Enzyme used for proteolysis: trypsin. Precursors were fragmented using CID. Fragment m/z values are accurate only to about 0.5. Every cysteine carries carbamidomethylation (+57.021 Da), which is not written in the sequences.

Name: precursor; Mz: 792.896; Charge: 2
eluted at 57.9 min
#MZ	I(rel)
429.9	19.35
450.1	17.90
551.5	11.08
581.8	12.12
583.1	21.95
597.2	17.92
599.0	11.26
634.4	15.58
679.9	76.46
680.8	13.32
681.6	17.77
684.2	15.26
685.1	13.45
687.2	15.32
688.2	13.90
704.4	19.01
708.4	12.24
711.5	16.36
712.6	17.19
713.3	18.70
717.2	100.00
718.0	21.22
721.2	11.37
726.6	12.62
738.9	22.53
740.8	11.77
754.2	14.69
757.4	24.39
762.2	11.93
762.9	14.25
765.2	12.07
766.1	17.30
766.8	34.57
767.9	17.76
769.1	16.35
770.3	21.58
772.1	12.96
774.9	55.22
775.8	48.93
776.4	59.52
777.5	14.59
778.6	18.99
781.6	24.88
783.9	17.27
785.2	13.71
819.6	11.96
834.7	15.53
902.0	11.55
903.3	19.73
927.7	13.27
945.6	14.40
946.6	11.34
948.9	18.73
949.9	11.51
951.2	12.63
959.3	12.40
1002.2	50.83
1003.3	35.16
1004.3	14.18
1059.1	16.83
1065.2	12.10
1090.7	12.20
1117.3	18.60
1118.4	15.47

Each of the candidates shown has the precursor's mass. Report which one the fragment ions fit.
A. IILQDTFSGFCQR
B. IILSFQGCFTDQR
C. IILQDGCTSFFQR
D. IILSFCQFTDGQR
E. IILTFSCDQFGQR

It is C, IILQDGCTSFFQR.

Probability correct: 99%
Annotation: y3 or b4-H2O at 450.1, b5 at 583.1, y4 at 597.2, y11 2+ at 679.9, y5 at 684.2, precursor-H2O 2+ at 783.9, y6 at 785.2, y8 at 1002.2, y8 isotope at 1003.3, y9 at 1117.3